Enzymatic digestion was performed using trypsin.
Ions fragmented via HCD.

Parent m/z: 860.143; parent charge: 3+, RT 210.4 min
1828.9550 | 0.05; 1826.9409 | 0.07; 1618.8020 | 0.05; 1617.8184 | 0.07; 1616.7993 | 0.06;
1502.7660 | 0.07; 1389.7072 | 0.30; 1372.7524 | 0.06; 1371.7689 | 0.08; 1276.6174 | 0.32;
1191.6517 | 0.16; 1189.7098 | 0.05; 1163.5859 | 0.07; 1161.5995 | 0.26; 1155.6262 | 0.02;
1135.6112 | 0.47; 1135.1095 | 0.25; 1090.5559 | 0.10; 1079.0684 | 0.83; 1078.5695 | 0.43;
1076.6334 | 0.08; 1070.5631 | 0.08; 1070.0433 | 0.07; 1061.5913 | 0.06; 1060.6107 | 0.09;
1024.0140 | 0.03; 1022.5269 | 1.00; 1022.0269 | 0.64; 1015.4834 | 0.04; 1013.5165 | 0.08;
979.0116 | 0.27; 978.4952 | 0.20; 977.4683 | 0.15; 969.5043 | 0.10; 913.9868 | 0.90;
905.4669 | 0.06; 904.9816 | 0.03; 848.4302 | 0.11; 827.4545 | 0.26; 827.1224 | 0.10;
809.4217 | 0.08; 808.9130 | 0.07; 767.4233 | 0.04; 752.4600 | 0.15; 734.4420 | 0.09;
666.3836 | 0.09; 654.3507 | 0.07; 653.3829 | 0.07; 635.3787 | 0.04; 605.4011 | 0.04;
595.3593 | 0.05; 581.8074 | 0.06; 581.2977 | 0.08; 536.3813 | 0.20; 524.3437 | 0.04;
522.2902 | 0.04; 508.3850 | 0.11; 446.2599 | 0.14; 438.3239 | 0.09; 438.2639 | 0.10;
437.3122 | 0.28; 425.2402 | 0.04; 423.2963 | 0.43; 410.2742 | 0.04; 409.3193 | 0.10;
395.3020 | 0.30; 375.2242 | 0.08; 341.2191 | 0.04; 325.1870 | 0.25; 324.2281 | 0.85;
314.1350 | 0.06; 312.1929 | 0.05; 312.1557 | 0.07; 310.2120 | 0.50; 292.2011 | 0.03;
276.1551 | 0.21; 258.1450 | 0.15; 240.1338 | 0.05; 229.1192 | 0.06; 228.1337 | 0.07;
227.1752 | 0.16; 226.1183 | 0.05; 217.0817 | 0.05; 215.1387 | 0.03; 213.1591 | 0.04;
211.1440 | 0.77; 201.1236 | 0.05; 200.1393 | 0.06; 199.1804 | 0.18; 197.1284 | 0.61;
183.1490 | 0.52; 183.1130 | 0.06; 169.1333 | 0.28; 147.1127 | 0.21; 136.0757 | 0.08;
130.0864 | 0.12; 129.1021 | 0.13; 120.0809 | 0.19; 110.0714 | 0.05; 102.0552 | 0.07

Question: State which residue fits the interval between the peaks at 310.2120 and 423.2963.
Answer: They sit 113.0843 apart, and that matches leucine or isoleucine (L/I) (residue mass 113.0841).

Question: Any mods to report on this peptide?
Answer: No, nothing to report.

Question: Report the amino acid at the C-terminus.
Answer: K = lysine.

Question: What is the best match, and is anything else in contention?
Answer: VPLLLSEPINIIDALEMRDAVEK, 0.99

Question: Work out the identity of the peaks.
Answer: 1022.5269 (y18++ M+1), 913.9868 (y16++), 324.2281 (int. PLL), 1079.0684 (y19++ M+1), 211.1440 (int. PL), 1022.0269 (y18++), 197.1284 (b2), 183.1490 (int. PL-CO), 310.2120 (b3), 1135.6112 (y20++ M+1), 1078.5695 (y19++), 423.2963 (b4), 1276.6174 (y11), 1389.7072 (y12), 395.3020 (a4), 169.1333 (a2), 437.3122 (int. PLLL), 1161.5995 (y10), 827.4545 (y22+++ M+1), 325.1870 (int. PIN), 1135.1095 (y20++), 276.1551 (y2), 147.1127 (y1), 978.4952 (y17++), 536.3813 (b5), 199.1804 (int. LL-CO), 227.1752 (int. LL), 1191.6517 (y21++), 258.1450 (y2-H2O), 752.4600 (b7), 977.4683 (y8), 446.2599 (y4), 129.1021 (y1-H2O), 130.0864 (y1-NH3), 508.3850 (a5), 848.4302 (y7), 969.5043 (y17-H2O++), 1090.5559 (y9), 827.1224 (y22+++), 734.4420 (b7-H2O), 666.3836 (int. PINIID), 809.4217 (y14++ M+1), 1076.6334 (b10), 1013.5165 (y18-NH3++), 375.2242 (y3), 581.2977 (y10++), 228.1337 (int. IN), 808.9130 (y14++), 1070.0433 (y19-NH3++), 653.3829 (int. PLLLSE), 102.0552 (Imm-E), 200.1393 (int. IN-CO), 314.1350 (int. SEP), 183.1130 (int. LS-H2O), 905.4669 (y16-NH3++), 229.1192 (int. ID), 201.1236 (int. LS), 1189.7098 (b11), 217.0817 (int. SE), 524.3437 (int. PLLLS), 605.4011 (b6-H2O), 341.2191 (int. INI), 292.2011 (b3-H2O), 904.9816 (y16-H2O++)